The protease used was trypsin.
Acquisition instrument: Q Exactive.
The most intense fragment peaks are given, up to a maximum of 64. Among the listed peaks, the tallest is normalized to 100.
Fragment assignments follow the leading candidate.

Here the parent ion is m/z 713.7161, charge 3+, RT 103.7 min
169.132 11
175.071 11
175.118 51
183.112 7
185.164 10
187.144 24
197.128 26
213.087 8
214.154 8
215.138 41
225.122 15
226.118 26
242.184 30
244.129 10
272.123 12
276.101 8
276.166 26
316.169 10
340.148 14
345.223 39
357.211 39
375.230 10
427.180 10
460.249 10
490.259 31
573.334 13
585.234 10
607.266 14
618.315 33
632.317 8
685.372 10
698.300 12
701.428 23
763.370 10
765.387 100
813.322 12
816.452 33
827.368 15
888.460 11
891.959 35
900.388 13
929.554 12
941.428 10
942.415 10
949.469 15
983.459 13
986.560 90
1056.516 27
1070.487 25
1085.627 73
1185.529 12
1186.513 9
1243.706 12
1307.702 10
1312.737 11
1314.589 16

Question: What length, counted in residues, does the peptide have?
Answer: It contains 19 residues.

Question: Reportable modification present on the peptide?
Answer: No, none to report.

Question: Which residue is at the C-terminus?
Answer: Residue: arginine (R).

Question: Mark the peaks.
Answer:
m/z 175.118: y1 +R
m/z 345.223: y3 +VA
m/z 460.249: y4 +D
m/z 573.334: y5 +I
m/z 701.428: y6 +K
m/z 816.452: y7 +D
m/z 986.560: y9 +GL
m/z 1085.627: y10 +V
m/z 1312.737: y12 +NI
m/z 891.959: y16^2
m/z 949.469: y17^2 +D
m/z 242.184: b2 +IK
m/z 357.211: b3 +D
m/z 827.368: b7
m/z 941.428: b8 +N
m/z 213.087: int DP
m/z 244.129: int KD
m/z 698.300: int PDEENI

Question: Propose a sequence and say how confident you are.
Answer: IKDPDEENIVGLDKIDVAR, probability 0.99

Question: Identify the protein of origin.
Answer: Protein EFR3 (EFR3, Q03653), residues 706 to 724.

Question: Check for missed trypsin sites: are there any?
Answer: The count is 2, after K2 and K14.

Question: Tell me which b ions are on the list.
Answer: b2, b3, b7 and b8.